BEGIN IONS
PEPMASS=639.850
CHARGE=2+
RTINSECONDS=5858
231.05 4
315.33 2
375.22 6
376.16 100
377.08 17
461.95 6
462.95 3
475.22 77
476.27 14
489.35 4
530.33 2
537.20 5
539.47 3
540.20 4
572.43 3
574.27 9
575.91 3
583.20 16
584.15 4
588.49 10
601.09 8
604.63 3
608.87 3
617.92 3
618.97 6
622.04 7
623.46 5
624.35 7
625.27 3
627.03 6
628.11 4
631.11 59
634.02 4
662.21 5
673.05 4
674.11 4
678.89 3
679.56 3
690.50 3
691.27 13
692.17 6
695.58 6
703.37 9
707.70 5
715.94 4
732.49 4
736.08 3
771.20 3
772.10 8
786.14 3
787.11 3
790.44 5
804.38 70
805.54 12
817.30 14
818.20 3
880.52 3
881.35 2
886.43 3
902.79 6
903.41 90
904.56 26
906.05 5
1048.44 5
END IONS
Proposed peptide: (ac)-ASNFNDIVK(tmt)
P(correct): 99%
Next best: none close
Modifications: acetylation on the N-terminus and a TMT 6/10/11-plex tag on K9
Theoretical neutral mass: 1277.6819 Da
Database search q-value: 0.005
Matched peaks:
376.16: y1
475.22: y2
588.49: y3
703.37: y4
817.30: y5
583.20: y8++
691.27: b6
804.38: b7
903.41: b8
574.27: y8-H2O++
886.43: b8-NH3
631.11: precursor-H2O++
377.08: y1 iso1
476.27: y2 iso1
692.17: b6 iso1
805.54: b7 iso1
818.20: y5 iso1
904.56: b8 iso1

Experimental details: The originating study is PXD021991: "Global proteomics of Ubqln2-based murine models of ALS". The study covers Homo sapiens and Mus musculus. Urea lysis, reduction/alkylation, methanol-chloroform precipitation, LysC/trypsin digestion, TMT10-plex labelling, basic-pH reversed-phase fractionation (12 fractions), nanoLC C18 with SPS-MS3 on an Orbitrap Fusion. The sample: material: hippocampus; tmt channels: Ubqln2 knockout and wild type littermates mixed; method: TMT10-plex SPS-MS3, Orbitrap Fusion; fraction: 11. Protein cleavage by trypsin. Fragmentation was done with CID. Fragment masses are of low resolution, good to about 0.5 m/z.